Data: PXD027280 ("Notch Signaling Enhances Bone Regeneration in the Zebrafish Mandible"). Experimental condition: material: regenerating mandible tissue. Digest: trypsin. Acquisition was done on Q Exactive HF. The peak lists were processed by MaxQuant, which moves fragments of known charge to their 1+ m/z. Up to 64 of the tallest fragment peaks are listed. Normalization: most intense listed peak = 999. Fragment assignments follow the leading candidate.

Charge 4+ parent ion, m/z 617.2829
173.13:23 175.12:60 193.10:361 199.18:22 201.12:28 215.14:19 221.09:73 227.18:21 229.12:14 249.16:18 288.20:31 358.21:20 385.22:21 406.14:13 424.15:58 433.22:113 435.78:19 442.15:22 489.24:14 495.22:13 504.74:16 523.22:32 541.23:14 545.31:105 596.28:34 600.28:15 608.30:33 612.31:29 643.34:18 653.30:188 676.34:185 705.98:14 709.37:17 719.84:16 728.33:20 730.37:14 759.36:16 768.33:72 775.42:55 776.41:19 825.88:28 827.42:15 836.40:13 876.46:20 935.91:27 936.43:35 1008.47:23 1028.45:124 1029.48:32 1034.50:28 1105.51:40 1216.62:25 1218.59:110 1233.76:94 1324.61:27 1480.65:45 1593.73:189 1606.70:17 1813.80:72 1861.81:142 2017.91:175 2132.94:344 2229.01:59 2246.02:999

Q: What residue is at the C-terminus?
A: Arginine, i.e. R.

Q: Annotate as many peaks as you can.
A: y1 = 175.12, y4 = 433.22, y5 = 596.28, y6 = 653.30, y7 = 768.33, y9 = 1028.45, y14 = 1606.70, y17 = 1861.81, y18 = 2017.91, y19 = 2132.94, y20 = 2246.02, b2 = 221.09, b13++ = 719.84, b16 = 1813.80, b17++ = 935.91, y20-NH3 = 2229.01, b14-H2O++ = 759.36, a2 = 193.10, int(ID-CO) = 201.12, int(ID) = 229.12, int(IDR) = 385.22

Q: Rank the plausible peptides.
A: GYIDRPSAGSYRDPYDGYGNSR
Reliability: 99%

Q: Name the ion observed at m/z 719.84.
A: Ion: b13++. m/z: 719.84. Corresponds to the first 13 residues (GYIDRPSAGSYRD), charge 2+.

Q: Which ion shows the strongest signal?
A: mz=2246.02; ion=y20; description=the last 20 residues (IDRPSAGSYRDPYDGYGNSR), charge 1+